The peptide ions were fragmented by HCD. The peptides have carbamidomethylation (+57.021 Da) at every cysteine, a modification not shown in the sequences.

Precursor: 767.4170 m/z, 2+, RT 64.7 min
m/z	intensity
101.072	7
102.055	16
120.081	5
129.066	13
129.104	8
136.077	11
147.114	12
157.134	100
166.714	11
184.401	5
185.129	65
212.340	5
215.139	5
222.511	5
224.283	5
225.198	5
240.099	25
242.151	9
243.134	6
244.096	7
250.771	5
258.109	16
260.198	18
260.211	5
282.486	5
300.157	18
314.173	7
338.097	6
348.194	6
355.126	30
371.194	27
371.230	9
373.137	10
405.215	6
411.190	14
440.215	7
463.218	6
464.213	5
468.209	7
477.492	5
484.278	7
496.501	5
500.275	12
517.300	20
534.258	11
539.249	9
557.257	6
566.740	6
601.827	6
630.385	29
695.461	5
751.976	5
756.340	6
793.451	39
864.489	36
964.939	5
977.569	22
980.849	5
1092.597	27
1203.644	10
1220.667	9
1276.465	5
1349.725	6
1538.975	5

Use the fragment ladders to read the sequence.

At charge 2+, a precursor m/z of 767.4170 gives a neutral mass of 1532.819 Da.

Here is the y series, read from the C-terminus and starting from water plus a proton (19.018):
y1 147.114: +128.096 = K
y2 260.198: +113.084 = L/I
y4 517.300: +257.102 = a gap, perhaps A + W, or C(+57.02) + P, or E + Q
y5 630.385: +113.085 = L/I
y6 793.451: +163.066 = Y
y7 864.489: +71.038 = A
y8 977.569: +113.080 = L/I
y9 1092.597: +115.028 = D
y10 1220.667: +128.070 = Q
Last y ion to whole peptide (MH+): 313.16 = a gap, left open

From the N-terminus, the b series, with one proton (1.007) as its origin:
b2 185.129: +184.122 = a gap, perhaps A + L/I
b3 314.173: +129.044 = E
b5 557.257: +243.084 = a gap, perhaps D + Q, or E + N, or G + W

Putting the steps together: <184.122>EQDLAYL<257.102>LK. This is not a full sequence. L is written for L/I.

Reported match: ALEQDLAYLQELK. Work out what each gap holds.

AL weighs 184.121, for the gap of 184.122.
QE weighs 257.101, for the gap of 257.102.
Whole peptide: calculated 1532.809 Da, measured 1532.819.

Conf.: 0.99
Fragment matches:
  101.072 imm. Q
  102.055 imm. E
  129.104 y1-H2O
  136.077 imm. Y
  147.114 y1
  157.134 a2
  185.129 b2
  215.139 int LE-CO
  240.099 int EQ-H2O
  242.151 int LQ
  243.134 int LE
  244.096 int QD
  258.109 int EQ
  260.198 y2
  300.157 int DLA
  314.173 b3
  348.194 int LAY
  355.126 int EQD-H2O
  371.194 int LEQ
  371.230 y3-H2O
  373.137 int EQD
  405.215 int YLQ
  463.218 int DLAY
  484.278 int LQEL
  500.275 y4-NH3
  517.300 y4
  534.258 int YLQE
  539.249 b5-H2O
  557.257 b5
  601.827 y10-H2O++
  630.385 y5
  793.451 y6
  864.489 y7
  977.569 y8
  1092.597 y9
  1220.667 y10